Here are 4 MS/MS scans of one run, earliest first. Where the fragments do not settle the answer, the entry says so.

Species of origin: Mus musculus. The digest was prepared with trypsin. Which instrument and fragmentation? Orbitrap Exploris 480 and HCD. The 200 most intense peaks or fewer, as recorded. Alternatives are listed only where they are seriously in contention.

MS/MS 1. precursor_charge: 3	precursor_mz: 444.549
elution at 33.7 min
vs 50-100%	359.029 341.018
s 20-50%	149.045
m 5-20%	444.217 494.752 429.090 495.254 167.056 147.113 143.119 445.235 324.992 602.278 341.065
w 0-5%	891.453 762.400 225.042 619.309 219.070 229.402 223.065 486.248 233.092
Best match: DDIPEEDKGSVK
P(correct): 90%
Intensity explained: 11%
Bonds covered: 4 of 11
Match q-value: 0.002
Fragment ions: 147.113 = y1; 762.400 = y7; 891.453 = y8; 494.752 = y9++; 495.254 = y9++ iso1

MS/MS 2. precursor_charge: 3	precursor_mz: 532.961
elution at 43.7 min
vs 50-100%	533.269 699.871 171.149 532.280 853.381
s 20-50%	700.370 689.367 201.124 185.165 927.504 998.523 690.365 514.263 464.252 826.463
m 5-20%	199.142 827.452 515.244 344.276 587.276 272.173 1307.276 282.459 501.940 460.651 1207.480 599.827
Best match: VVAESLATHSGRLEK
P(correct): 90%
Intensity explained: 42%
Bonds covered: 5 of 14
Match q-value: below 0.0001
Fragment ions: 826.463 = y7; 927.504 = y8; 464.252 = y8++; 998.523 = y9; 599.827 = y11++; 699.871 = y13++; 199.142 = b2; 171.149 = a2; 201.124 = int(SL); 700.370 = y13++ iso1

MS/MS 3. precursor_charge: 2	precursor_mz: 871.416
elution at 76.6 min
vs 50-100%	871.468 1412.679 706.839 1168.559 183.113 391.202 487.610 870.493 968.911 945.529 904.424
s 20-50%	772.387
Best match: VTEPFTYDLEEDKR
P(correct): 60%
Fragment ions: 904.424 = y7; 1168.559 = y9; 1412.679 = y11; 706.839 = y11++; 772.387 = y6-NH3; 183.113 = b2-H2O

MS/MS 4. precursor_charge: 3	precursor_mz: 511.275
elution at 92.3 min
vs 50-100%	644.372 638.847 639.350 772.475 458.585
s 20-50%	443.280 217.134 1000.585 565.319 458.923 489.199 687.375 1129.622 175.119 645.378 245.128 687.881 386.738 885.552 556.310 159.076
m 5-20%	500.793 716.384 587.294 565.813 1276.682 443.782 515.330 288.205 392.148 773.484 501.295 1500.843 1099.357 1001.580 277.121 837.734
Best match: TGPFEDLKENLIR
P(correct): 99%
Intensity explained: 92%
Bonds covered: 10 of 12
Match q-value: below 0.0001
Fragment ions: 175.119 = y1; 288.205 = y2; 515.330 = y4; 644.372 = y5; 772.475 = y6; 386.738 = y6++; 885.552 = y7; 443.280 = y7++; 1000.585 = y8; 500.793 = y8++; 1129.622 = y9; 565.319 = y9++; 1276.682 = y10; 638.847 = y10++; 687.375 = y11++; 458.585 = y11+++; 159.076 = b2; 556.310 = y9-H2O++; 217.134 = int(PF-CO); 245.128 = int(PF); 277.121 = int(FE); 392.148 = int(FED); 489.199 = int(PFED); 443.782 = y7++ iso1; 458.923 = y11+++ iso1; 501.295 = y8++ iso1; 639.350 = y10++ iso1; 645.378 = y5 iso1; 687.881 = y11++ iso1; 773.484 = y6 iso1; 1001.580 = y8 iso1